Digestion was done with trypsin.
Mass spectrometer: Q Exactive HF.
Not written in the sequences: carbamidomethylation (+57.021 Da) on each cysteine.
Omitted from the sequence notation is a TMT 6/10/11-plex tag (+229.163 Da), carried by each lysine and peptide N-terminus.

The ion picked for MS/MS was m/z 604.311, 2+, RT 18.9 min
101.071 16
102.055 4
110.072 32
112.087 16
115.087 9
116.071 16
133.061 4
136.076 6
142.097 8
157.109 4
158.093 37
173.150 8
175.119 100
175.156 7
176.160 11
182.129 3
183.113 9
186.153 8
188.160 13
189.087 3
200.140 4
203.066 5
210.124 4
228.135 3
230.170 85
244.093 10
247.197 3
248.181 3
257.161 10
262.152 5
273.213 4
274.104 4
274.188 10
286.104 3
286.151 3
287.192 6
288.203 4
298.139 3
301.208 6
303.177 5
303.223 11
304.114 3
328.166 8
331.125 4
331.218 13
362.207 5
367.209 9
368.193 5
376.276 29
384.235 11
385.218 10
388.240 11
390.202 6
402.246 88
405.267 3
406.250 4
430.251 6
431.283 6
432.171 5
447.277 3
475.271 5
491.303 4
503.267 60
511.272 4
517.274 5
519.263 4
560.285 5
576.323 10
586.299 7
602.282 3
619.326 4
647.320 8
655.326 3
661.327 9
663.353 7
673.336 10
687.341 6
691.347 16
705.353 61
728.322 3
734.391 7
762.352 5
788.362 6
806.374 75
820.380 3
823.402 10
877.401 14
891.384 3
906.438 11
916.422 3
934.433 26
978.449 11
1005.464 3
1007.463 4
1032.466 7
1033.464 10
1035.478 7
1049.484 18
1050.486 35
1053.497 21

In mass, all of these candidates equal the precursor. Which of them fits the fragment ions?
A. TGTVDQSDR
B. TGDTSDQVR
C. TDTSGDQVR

B (TGDTSDQVR). Matching the b and y ions to the spectrum gives 5 for A, 13 for B and 10 for C.

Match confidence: 99%
Peak labels: 101.071 imm Q, 112.087 imm R-NH3, 157.109 y_1-H2O+, 158.093 y_1-NH3+, 175.119 y_1+, 189.087 int(TS), 200.140 int(QV-CO), 203.066 int(SD), 228.135 int(QV), 230.170 cleaved tag, 244.093 int(DQ), 257.161 y_2-NH3+, 274.104 int(GDT), 274.188 y_2+, 286.104 int(DTS-H2O), 303.223 a_1+, 304.114 int(DTS), 331.125 int(SDQ), 331.218 b_1+, 384.235 y_3-H2O+, 385.218 y_3-NH3+, 388.240 b_2+, 402.246 y_3+, 432.171 int(TSDQ), 475.271 a_3+, 503.267 b_3+, 517.274 y_4+, 586.299 b_4-H2O+, 663.353 a_5+, 673.336 b_5-H2O+, 687.341 y_6-H2O+, 691.347 b_5+, 705.353 y_6+, 788.362 b_6-H2O+, 806.374 b_6+, 820.380 y_7+, 877.401 y_8+, 906.438 a_7+, 916.422 b_7-H2O+, 934.433 b_7+